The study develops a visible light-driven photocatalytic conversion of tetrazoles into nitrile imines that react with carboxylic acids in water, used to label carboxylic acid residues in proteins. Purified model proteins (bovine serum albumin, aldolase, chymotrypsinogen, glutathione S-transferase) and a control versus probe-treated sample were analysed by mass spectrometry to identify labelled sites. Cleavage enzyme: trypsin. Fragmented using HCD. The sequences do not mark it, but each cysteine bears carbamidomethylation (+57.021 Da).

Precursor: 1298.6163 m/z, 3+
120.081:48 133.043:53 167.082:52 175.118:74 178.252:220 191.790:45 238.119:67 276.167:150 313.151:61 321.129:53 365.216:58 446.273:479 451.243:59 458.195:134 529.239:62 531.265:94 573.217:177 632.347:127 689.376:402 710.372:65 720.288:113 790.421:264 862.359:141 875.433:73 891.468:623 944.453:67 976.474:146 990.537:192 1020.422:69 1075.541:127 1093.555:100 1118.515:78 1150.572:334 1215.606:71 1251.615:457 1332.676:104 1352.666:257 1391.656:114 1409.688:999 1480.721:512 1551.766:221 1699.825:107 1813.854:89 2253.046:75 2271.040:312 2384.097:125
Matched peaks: 175.12 -> y1 +R, 276.17 -> y2 +T, 446.27 -> y4 +GL, 632.35 -> y5 +W, 689.38 -> y6 +G, 790.42 -> y7 +T, 891.47 -> y8 +T, 990.54 -> y9 +V, 1150.57 -> y10 +C, 1352.67 -> y12 +TT, 1409.69 -> y13 +G, 1480.72 -> y14 +A, 1551.77 -> y15 +A, 1813.85 -> y17 +DF, 2271.04 -> y22, 2384.10 -> y23 +L, 1093.56 -> b11, 1251.62 -> b13 +SA, 2253.05 -> y22-H2O, 875.43 -> b9-H2O, 976.47 -> b10-H2O, 1075.54 -> b11-H2O, 1332.68 -> b14-H2O, 573.22 -> internal PSASDD, 120.08 -> imm F, 133.04 -> imm C(cam)
Match: LSTAASFSQTVSAVCLPSASDDFAAGTTCVTTGWGLTR (prob. 90%)
Mods: only the fixed ones
Monoisotopic mass: 3892.8248 Da
Intensity explained: 79%
Bonds covered: 18 of 37
Measured neutral mass: 3892.827 Da
Residues whose order the peaks leave open: L1-V11, S12-A13, V14-C15, P17-D21, D22-F23, G35-L36